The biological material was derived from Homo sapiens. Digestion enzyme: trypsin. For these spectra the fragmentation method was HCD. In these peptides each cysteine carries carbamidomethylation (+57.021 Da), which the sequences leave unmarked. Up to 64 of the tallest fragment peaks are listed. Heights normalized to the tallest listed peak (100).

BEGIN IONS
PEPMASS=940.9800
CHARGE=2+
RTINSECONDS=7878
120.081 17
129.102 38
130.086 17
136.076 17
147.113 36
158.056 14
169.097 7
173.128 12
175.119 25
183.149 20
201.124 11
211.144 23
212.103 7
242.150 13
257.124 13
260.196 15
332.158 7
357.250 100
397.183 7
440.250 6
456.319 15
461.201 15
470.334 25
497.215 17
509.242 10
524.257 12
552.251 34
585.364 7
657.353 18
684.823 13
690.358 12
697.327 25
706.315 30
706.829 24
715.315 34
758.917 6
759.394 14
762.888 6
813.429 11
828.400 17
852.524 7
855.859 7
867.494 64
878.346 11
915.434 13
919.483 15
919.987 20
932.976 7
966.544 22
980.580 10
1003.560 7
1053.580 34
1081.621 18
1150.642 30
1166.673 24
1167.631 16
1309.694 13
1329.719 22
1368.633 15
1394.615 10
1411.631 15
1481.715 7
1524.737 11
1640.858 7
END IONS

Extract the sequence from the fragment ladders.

The precursor is at m/z 940.9800, its charge is 2+, and its neutral mass is 1879.945 Da.

y fragments, read from the C-terminus, starting with one water and one proton (19.018):
y1 147.113: +128.095 = K
y2 260.196: +113.083 = L/I
y3 357.250: +97.054 = P
y4 470.334: +113.084 = L/I
y5 585.364: +115.030 = D
y? 966.544: +381.180 = a gap (residues unknown)
y? 1053.580: +87.036 = S
y? 1166.673: +113.093 = L/I
y? 1329.719: +163.046 = Y
The last y ion falls 551.23 short of MH+, which corresponds to a gap (residues unknown)

From a start of one proton (1.007), the b ions read from the N-terminal end:
b1 158.056: +157.049 = N with the terminal +43.01
b2 257.124: +99.068 = V
b? 552.251: +295.127 = a gap (residues unknown)
b? 715.315: +163.064 = Y
b? 828.400: +113.085 = L/I
b? 915.434: +87.034 = S
b? 1411.631: +496.197 = a gap (residues unknown)

So far the sequence reads (carb)-NV[gap 295.127]YLS[gap 381.180]DLPLK, with masses in place of the unread parts. Mass does not tell L from I, so L stands for either.

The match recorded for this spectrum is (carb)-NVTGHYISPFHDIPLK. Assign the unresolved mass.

295.127 Da is TGH, whose residues add up to 295.128.
381.180 Da is PFH, whose residues add up to 381.180.
Whole peptide: calculated 1879.958 Da, measured 1879.945.

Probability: 0.99
Matched peaks: 147.113 (y_1 +K); 260.196 (y_2 +L); 357.250 (y_3 +P); 470.334 (y_4 +I); 585.364 (y_5 +D); 966.544 (y_8 +PFH); 1053.580 (y_9 +S); 1166.673 (y_10 +I); 1329.719 (y_11 +Y); 158.056 (b_1 +(carb)-N); 257.124 (b_2 +V); 552.251 (b_5 +TGH); 715.315 (b_6 +Y); 828.400 (b_7 +I); 915.434 (b_8 +S); 1411.631 (b_12); 706.315 (b_12++); 1524.737 (b_13 +I); 129.102 (y_1-H2O); 130.086 (y_1-NH3); 397.183 (b_4-H2O); 1394.615 (b_12-NH3); 697.327 (b_12-H2O++); 524.257 (a_5); 173.128 (int(VT-CO)); 183.149 (int(IP-CO)); 201.124 (int(VT)); 211.144 (int(IP)); 332.158 (int(SPF)); 497.215 (int(PFHD)); 120.081 (imm. F); 136.076 (imm. Y)